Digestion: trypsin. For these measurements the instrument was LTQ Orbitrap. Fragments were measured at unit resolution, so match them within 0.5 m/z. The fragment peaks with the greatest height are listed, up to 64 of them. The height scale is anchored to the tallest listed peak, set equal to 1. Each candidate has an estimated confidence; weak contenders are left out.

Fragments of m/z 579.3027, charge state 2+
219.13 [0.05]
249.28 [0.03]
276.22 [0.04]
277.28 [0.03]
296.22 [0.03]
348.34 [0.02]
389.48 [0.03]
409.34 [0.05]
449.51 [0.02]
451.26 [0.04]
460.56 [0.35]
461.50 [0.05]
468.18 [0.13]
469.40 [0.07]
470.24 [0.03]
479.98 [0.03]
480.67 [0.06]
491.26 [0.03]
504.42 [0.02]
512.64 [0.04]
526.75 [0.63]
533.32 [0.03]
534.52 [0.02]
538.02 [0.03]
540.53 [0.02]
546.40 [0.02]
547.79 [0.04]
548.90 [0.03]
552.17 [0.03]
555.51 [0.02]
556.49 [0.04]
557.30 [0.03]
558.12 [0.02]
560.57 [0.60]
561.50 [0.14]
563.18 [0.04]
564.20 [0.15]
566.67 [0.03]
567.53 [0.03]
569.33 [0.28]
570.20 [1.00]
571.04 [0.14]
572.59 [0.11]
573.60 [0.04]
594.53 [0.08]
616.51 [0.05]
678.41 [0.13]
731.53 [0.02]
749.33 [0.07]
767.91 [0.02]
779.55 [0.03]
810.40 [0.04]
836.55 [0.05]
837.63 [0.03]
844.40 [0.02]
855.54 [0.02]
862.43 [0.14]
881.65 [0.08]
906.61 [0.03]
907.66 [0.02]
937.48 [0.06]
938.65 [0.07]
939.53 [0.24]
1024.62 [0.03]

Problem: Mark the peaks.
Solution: [(219.13, "y2 +LS"), (564.20, "y5 +C[Carbamidomethyl]GQ"), (678.41, "y6 +N"), (749.33, "y7 +A"), (862.43, "y8 +I"), (296.22, "b3 +PVV"), (409.34, "b4 +I"), (594.53, "b6 +AN"), (939.53, "b9 +C[Carbamidomethyl]GQ"), (844.40, "y8-H2O"), (570.20, "precursor-H2O^2")]

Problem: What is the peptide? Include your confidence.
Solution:
#1 PVVIANC[Carbamidomethyl]GQLS, 99%